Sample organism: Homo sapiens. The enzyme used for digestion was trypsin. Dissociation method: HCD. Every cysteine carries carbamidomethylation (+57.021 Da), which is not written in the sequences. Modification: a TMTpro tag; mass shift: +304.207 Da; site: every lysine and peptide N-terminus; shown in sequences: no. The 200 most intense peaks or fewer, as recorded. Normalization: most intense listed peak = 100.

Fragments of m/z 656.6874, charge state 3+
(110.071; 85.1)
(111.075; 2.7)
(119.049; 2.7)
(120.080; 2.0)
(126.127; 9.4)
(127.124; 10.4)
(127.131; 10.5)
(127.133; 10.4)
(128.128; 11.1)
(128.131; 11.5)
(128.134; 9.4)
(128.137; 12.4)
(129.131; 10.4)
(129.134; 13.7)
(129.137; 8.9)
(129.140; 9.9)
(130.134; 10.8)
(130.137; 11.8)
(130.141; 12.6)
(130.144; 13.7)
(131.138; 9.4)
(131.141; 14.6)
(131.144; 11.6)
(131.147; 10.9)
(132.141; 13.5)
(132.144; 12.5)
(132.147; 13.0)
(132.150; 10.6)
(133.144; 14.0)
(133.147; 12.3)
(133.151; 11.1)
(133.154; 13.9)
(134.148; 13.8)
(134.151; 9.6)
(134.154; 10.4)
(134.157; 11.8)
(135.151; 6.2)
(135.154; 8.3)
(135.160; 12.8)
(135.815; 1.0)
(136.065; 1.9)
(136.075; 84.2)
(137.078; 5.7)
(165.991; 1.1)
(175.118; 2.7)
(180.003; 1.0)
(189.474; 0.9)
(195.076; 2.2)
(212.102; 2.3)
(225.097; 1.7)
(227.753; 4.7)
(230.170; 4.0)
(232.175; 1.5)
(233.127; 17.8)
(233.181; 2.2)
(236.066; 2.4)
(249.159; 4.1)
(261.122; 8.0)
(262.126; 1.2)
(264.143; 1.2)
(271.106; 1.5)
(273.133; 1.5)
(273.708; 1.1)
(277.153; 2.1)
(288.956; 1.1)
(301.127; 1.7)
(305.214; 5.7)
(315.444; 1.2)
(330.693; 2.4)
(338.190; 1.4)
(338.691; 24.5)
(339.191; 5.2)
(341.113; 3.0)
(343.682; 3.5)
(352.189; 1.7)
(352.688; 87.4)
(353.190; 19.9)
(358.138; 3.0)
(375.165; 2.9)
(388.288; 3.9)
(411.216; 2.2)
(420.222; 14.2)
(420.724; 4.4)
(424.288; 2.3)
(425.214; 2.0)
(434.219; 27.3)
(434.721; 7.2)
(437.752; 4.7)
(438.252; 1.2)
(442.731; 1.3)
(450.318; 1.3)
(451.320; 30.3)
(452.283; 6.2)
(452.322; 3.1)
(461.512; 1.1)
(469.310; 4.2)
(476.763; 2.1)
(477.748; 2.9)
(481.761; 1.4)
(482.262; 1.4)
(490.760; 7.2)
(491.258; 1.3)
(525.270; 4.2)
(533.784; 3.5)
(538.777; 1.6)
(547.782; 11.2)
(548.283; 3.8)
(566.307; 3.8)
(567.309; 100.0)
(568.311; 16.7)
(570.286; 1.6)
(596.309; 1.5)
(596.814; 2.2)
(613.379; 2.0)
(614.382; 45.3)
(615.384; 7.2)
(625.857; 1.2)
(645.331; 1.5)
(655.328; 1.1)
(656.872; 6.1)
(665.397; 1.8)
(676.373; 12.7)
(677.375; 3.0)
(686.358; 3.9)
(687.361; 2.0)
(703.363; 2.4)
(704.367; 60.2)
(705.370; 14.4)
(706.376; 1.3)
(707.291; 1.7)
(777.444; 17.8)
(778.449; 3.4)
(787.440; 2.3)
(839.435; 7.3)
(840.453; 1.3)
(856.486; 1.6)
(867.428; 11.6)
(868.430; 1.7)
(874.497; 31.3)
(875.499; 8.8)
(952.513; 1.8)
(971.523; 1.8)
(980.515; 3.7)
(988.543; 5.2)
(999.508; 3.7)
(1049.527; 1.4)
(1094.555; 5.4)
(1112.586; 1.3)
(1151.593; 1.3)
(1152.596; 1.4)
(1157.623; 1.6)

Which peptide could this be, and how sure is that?
FDHYLNPYYK 99%

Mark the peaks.
y1 451.32, y2 614.38, y3 777.44, y4 874.50, y4 2+ 437.75, y5 988.54, b1 452.28, b2 567.31, b3 704.37, b3 2+ 352.69, b4 867.43, b4 2+ 434.22, b5 980.52, b5 2+ 490.76, b6 1094.56, b6 2+ 547.78, b7 2+ 596.31, y4-H2O 856.49, y5-NH3 971.52, b3-H2O 686.36, b3-H2O 2+ 343.68, b4-H2O 2+ 425.21, b6-H2O 2+ 538.78, a1 424.29, a3 676.37, a4 839.44, a5 952.51, int NP 212.10, int PY-CO 233.13, int YL-CO 249.16, int PY 261.12, int HY-CO 273.13, int YL 277.15, int HY 301.13, int NPY 375.17, H immonium 110.07, F immonium 120.08, Y immonium 136.08, intact tag 305.21, tag reporter 126.13, tag reporter 127.12, tag reporter 127.13, tag reporter 127.13, tag reporter 128.13, tag reporter 128.13, tag reporter 128.13, tag reporter 128.14, tag reporter 129.13, tag reporter 129.13, tag reporter 129.14, tag reporter 129.14, tag reporter 130.13, tag reporter 130.14, tag reporter 130.14, tag reporter 130.14, tag reporter 131.14, tag reporter 131.14, tag reporter 131.14, tag reporter 131.15, tag reporter 132.14, tag reporter 132.14, tag reporter 132.15, tag reporter 132.15, tag reporter 133.14, tag reporter 133.15, tag reporter 133.15, tag reporter 133.15, tag reporter 134.15, tag reporter 134.15, tag reporter 134.15, tag reporter 134.16, tag reporter 135.15, tag reporter 135.15, tag reporter 135.16, H immonium iso1 111.08, Y immonium iso1 137.08, int PY iso1 262.13, b3 2+ iso1 353.19, b4 2+ iso1 434.72, y4 2+ iso1 438.25, y1 iso1 452.32, b5 2+ iso1 491.26, b6 2+ iso1 548.28, b2 iso1 568.31, y2 iso1 615.38, a3 iso1 677.38, b3-H2O iso1 687.36, b3 iso1 705.37, b3 iso2 706.38, y3 iso1 778.45, b4 iso1 868.43, y4 iso1 875.50

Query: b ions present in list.
b1, b2, b3, b4, b5, b6 and b7.

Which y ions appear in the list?
y1, y2, y3, y4 and y5.